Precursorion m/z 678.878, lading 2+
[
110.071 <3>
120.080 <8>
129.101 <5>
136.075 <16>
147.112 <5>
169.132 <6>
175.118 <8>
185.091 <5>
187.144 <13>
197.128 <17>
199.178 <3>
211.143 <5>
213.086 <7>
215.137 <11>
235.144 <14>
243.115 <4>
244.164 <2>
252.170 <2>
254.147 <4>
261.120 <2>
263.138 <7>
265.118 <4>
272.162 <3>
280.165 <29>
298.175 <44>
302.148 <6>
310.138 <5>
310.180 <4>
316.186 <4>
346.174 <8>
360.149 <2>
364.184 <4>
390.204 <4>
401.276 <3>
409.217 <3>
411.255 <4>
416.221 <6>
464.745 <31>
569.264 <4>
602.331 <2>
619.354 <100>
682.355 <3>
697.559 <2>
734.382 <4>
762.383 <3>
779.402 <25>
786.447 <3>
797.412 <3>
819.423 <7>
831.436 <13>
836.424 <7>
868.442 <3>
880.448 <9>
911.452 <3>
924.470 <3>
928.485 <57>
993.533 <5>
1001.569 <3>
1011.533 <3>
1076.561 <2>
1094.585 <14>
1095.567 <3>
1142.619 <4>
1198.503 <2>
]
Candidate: LTTIPPDPLFSR (confidence 99%)
PTMs: none | Elemental formula: C63H101N15O18 | Calculated mass: 1355.7449 Da | Cleavages seen: 8 of 11 | Measured neutral mass: 1355.741 Da | Order not shown by the fragments: L1-T2, P8-L9, F10-S11
Assigned peaks: 619.354 [y5+] | 928.485 [y8+] | 298.175 [b3-H2O+] | 464.745 [y8++] | 197.128 [b2-H2O+] | 187.144 [a2+] | 831.436 [y7+] | 215.137 [b2+] | 120.080 [imm F] | 175.118 [y1+] | 213.086 [internal PD] | 416.221 [y7++] | 185.091 [internal PD-CO] | 310.138 [internal PPD] | 211.143 [internal IP] | 734.382 [y6+] | 316.186 [b3+] | 1142.619 [y10+] | 411.255 [b4-H2O+] | 911.452 [y8-NH3+] | 409.217 [y3+] | 602.331 [y5-NH3+]

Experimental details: Sample conditions: run type: standard. The experiment used HCD for fragmentation. The peptides are synthetic standards.